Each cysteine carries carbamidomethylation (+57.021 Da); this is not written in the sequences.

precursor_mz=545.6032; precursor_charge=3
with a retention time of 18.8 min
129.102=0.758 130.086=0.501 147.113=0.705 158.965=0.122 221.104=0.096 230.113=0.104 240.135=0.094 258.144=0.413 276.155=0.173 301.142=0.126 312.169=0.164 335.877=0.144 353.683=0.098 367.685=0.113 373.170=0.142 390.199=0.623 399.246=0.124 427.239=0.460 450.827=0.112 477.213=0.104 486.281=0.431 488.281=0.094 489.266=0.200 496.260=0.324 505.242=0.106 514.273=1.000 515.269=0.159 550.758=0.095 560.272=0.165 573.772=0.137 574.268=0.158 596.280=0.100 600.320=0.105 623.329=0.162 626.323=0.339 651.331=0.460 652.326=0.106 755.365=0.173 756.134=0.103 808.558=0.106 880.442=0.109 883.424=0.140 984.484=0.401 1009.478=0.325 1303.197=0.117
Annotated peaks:
147.11 y1 +K
276.16 y2 +E
390.20 y3 +N
489.27 y4 +V
626.32 y5 +H
755.37 y6 +E
883.42 y7 +Q
984.48 y8 +T
427.24 b5
514.27 b6 +S
651.33 b7 +H
880.44 b9 +TQ
1009.48 b10 +E
505.24 b10(2+)
573.77 b11(2+) +H
129.10 y1-18
130.09 y1-17
258.14 y2-18
373.17 y3-17
596.28 y10-17(2+)
496.26 b6-18
367.69 b8-18(2+)
399.25 a5
230.11 int TQ
Possible sequences:
#1 RGAAASHTQEHVNEK [99%]
Share of listed intensity explained: 73%
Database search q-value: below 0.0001
Protein match: Calpastatin (Cast, P27321)
Location: 16-30
Order not fixed by the main ion series: R1-A5

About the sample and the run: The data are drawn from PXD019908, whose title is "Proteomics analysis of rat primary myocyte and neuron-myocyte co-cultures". The sample comes from Rattus norvegicus. The peptides come from proteins digested with trypsin. Acquisition instrument: Q Exactive.